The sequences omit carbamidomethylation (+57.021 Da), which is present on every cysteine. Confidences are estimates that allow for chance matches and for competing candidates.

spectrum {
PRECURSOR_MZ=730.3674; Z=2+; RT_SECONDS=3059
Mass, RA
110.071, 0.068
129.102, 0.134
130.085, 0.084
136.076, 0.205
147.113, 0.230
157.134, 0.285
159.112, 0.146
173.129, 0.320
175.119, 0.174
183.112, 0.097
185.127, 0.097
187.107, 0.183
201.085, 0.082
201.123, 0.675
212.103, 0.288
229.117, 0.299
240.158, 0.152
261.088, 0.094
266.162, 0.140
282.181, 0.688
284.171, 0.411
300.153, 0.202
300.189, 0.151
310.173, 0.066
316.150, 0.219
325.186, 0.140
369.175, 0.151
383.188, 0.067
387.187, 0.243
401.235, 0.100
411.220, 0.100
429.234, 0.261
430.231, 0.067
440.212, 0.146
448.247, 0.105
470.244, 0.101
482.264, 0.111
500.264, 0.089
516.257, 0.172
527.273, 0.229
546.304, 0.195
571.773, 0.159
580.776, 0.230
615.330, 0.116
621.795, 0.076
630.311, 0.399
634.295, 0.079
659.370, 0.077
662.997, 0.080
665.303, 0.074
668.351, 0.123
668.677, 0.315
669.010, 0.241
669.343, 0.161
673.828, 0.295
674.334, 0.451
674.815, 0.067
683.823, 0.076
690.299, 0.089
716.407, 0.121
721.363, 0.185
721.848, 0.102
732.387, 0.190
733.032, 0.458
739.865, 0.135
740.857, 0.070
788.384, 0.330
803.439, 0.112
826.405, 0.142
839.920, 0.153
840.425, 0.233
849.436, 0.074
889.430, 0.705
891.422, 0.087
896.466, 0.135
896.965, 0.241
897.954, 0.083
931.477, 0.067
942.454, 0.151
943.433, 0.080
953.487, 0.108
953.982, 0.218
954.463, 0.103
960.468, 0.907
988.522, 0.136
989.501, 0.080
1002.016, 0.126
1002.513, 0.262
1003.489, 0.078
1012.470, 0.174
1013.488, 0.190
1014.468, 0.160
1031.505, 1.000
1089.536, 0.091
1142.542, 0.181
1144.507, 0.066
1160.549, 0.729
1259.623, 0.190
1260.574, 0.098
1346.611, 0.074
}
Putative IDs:
- LSVEAATNFGWHK, probability 99%
Modifications: none; Molecular formula: C67H98N18O19; Bonds covered: 11 of 12; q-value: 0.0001; Protein's organism: Synechocystis sp.; Neutral mass: 1458.720 Da; Order taken from the database: G10-W11
Assigned peaks:
110.071 → Imm-H
129.102 → y1-H2O
130.085 → y1-NH3
147.113 → y1
159.112 → internal-SV-CO
173.129 → a2
183.112 → b2-H2O
187.107 → internal-SV
201.085 → internal-EA
201.123 → b2
229.117 → internal-VE
266.162 → y2-H2O
282.181 → b3-H2O
284.171 → y2
300.153 → internal-VEA
300.189 → b3
316.150 → internal-SVE
387.187 → internal-SVEA
411.220 → b4-H2O
429.234 → b4
482.264 → b5-H2O
516.257 → y9^2
527.273 → y4
571.773 → y10-H2O^2
580.776 → y10^2
621.795 → y11-NH3^2
630.311 → y11^2
673.828 → y12^2
674.334 → y5
721.363 → prec-H2O^2
788.384 → y6
889.430 → y7
942.454 → y8-H2O
943.433 → y8-NH3
960.468 → y8
1013.488 → y9-H2O
1031.505 → y9
1142.542 → y10-H2O
1160.549 → y10
1259.623 → y11

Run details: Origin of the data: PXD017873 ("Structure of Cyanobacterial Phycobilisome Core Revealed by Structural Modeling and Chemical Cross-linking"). The material is from Synechocystis sp. PCC 6803 substr. GT-S. Conditions of this sample: treatment: BS3 chemical cross-linking. Digestion of the proteins employed trypsin. Acquisition instrument: Q Exactive HF.